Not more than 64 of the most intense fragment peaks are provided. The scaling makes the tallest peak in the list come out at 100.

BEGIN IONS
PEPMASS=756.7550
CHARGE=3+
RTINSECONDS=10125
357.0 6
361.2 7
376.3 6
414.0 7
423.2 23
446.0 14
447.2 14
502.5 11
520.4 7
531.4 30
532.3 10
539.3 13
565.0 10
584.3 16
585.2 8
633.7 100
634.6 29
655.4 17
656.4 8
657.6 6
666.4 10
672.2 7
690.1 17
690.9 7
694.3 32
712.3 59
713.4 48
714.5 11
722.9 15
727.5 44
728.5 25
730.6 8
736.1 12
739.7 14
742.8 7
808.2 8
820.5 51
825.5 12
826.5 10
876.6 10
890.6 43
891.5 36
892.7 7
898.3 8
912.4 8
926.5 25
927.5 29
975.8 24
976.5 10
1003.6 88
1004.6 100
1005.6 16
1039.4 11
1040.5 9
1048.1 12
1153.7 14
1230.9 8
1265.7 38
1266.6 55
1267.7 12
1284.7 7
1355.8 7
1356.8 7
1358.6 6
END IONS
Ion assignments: 446.0 (b6(2+)) | 447.2 (y4) | 502.5 (b7(2+)) | 520.4 (y10(2+)) | 531.4 (b3) | 532.3 (b3+i) | 584.3 (y5) | 585.2 (y5+i) | 633.7 (y12(2+)) | 655.4 (y6) | 656.4 (y6+i) | 672.2 (b10(2+)) | 690.1 (y13(2+)) | 712.3 (y7) | 727.5 (b5) | 728.5 (b5+i) | 825.5 (y8) | 890.6 (b6) | 926.5 (y9) | 975.8 (b16(2+)) | 1003.6 (b7) | 1265.7 (y12)
Best candidate: (tmt)-TTVPVYLPEITIGAHQGSR
Confidence: 99%
Chemical formula: C99[13C]4H167N26[15N]O30; Monoisotopic mass: 2267.2477 Da; Intensity explained: 46%; Backbone bonds with an ion: 12 of 18; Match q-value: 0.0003; Measured neutral mass: 2267.243 Da; Cleavage: one end was not made by the enzyme

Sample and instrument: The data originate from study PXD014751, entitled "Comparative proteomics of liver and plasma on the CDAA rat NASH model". The sample under study is from Rattus norvegicus. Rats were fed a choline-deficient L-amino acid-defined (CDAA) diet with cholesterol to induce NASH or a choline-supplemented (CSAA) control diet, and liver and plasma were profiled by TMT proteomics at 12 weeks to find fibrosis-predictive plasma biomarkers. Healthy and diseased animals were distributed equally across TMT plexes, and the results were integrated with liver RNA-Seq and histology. Conditions of this sample: strain: Han Wistar (RjHan:WI); time: 12 weeks on diet; diet: CDAA and CSAA animals mixed in one TMT plex. Digestion was done with trypsin. Fragmentation by CID; spectra measured on Orbitrap Fusion Lumos. MS2 resolution: low (0.5 m/z tolerance).